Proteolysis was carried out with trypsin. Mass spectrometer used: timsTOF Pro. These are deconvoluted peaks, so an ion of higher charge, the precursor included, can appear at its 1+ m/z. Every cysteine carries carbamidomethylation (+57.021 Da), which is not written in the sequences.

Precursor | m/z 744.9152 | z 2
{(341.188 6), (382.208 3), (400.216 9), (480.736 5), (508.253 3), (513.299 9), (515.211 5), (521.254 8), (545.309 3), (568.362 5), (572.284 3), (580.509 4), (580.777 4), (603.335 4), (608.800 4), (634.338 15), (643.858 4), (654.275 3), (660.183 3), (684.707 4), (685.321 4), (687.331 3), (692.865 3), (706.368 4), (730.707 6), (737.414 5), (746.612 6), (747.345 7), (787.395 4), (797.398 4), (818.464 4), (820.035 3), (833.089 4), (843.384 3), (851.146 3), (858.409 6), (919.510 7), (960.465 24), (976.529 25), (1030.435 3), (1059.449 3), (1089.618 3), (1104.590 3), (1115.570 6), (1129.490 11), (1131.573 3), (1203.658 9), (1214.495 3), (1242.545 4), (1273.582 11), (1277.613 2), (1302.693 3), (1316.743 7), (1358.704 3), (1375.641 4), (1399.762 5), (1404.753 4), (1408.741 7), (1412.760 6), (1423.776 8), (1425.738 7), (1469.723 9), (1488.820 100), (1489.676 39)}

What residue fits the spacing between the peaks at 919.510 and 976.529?
Spacing 57.019 -> glycine (G), residue mass 57.021.

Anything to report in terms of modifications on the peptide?
No, none to report.

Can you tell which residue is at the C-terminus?
K (lysine).

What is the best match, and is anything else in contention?
ATINIGTIGHVAHGK
Assignment confidence: 99%
Alternative assignments: none

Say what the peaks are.
341.188 (y3+); 382.208 (b4-H2O+); 400.216 (b4+); 513.299 (b5+); 545.309 (y11++); 634.338 (b13-H2O++); 818.464 (y8+); 919.510 (y9+); 976.529 (y10+); 1089.618 (y11+); 1203.658 (y12+); 1316.743 (y13+); 1399.762 (y14-H2O+); 1488.820 (precursor+)

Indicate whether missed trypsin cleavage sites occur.
Missed sites: 0.

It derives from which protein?
Eukaryotic translation initiation factor 2 subunit 3, X-linked (Eif2s3x, Q9Z0N1), residues 40 to 54; it is shared, with other genes numbering 1.